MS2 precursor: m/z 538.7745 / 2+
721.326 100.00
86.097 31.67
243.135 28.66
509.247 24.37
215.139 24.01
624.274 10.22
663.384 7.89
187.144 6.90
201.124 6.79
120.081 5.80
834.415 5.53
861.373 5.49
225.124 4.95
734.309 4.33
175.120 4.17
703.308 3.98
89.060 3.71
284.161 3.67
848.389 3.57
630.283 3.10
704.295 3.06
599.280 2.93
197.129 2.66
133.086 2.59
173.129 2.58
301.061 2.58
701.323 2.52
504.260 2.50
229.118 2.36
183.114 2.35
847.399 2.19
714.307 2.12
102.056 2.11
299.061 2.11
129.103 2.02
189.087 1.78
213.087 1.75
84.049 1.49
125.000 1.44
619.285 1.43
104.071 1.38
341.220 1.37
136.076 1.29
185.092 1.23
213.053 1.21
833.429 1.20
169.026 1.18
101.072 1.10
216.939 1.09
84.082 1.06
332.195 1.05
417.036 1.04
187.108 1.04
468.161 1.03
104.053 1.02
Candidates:
- ELIPDGYNR 0.99
Chemical formula: C47H73N13O16 | Share of listed intensity explained: 69% | Backbone bonds with an ion: 5 of 8 | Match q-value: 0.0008 | Protein match: Protein ELYS (AHCTF1, Q8WYP5) | Position in protein: 512-520 | Species: Homo sapiens
Fragment assignments: {"imm. L/I": 86.097, "a1": 102.056, "imm. Y": 136.076, "y1": 175.120, "int. PD-CO": 185.092, "int. PD": 213.087, "a2": 215.139, "b2-H2O": 225.124, "b2": 243.135, "y4": 509.247, "y5": 624.274, "y6-NH3": 704.295, "y6": 721.326, "y7": 834.415}

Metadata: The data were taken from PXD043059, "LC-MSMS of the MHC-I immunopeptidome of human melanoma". The sample derives from Homo sapiens. Sample details: extract: MHC class I immunoprecipitated peptides. The peptides under study were measured in the absence of a protease digestion step. Data acquired on orbitrap.